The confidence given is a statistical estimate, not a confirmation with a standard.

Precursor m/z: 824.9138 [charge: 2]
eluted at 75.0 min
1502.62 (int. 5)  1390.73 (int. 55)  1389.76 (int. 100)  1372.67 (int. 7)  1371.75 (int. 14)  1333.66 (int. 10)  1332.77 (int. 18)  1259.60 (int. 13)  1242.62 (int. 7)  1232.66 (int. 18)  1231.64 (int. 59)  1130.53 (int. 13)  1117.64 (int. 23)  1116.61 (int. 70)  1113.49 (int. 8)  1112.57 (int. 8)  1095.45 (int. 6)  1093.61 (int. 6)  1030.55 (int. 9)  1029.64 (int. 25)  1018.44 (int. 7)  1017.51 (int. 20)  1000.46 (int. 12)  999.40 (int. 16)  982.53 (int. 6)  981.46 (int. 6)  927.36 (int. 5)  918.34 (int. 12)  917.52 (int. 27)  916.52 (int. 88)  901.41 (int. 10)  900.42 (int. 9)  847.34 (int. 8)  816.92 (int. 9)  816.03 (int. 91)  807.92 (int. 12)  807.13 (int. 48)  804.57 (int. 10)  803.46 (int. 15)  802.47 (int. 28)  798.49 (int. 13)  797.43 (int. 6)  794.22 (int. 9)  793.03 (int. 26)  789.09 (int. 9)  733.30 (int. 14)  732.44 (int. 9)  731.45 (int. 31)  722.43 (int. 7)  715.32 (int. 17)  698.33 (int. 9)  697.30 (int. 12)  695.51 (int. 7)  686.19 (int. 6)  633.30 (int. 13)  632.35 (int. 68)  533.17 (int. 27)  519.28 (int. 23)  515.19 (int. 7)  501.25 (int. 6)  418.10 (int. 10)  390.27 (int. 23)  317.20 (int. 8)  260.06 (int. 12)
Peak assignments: 390.27 [y4], 519.28 [y5], 632.35 [y6], 731.45 [y7], 802.47 [y8], 916.52 [y9], 1029.64 [y10], 1116.61 [y11], 1231.64 [y12], 1332.77 [y13], 1389.76 [y14], 695.51 [y14^2+], 260.06 [b2], 317.20 [b3], 418.10 [b4], 533.17 [b5], 733.30 [b7], 847.34 [b8], 1017.51 [b10], 1130.53 [b11], 1259.60 [b12], 1502.62 [b15], 501.25 [y5-18], 1371.75 [y14-18], 515.19 [b5-18], 715.32 [b7-18], 900.42 [b9-18], 901.41 [b9-17], 999.40 [b10-18], 1112.57 [b11-18], 1242.62 [b12-17], 816.03 [precursor-18^2+], 633.30 [y6 M+1], 732.44 [y7 M+1], 803.46 [y8 M+1], 917.52 [y9 M+1], 1018.44 [b10 M+1], 1030.55 [y10 M+1], 1117.64 [y11 M+1], 1232.66 [y12 M+1], 1333.66 [y13 M+1], 1390.73 [y14 M+1]
Likeliest peptide: C(cam)VGTDSINAVLETAAK
Posterior probability: 99%
Formula: C68H117N19O26S
Calculated monoisotopic mass: 1647.8138 Da
Mass error: -0.4 ppm
Share of listed intensity explained: 81%
Bond coverage: 12 of 15
Protein's organism: Escherichia coli

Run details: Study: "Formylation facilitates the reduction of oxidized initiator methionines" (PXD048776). Sample origin: Escherichia coli. The study asks how formylation or acetylation of initiator methionines affects their oxidation and their enzymatic reduction by methionine sulfoxide reductases. These two runs appear to be in vitro assays of a formylated MobB N-terminal substrate reduced by MsrA or by MsrB. Sample conditions: method: C18 nanoLC, Orbitrap Fusion Lumos, positive mode, DDA CID. Digestion protease: trypsin. Spectra were acquired by CID fragmentation. Fragment m/z values are accurate only to about 0.5.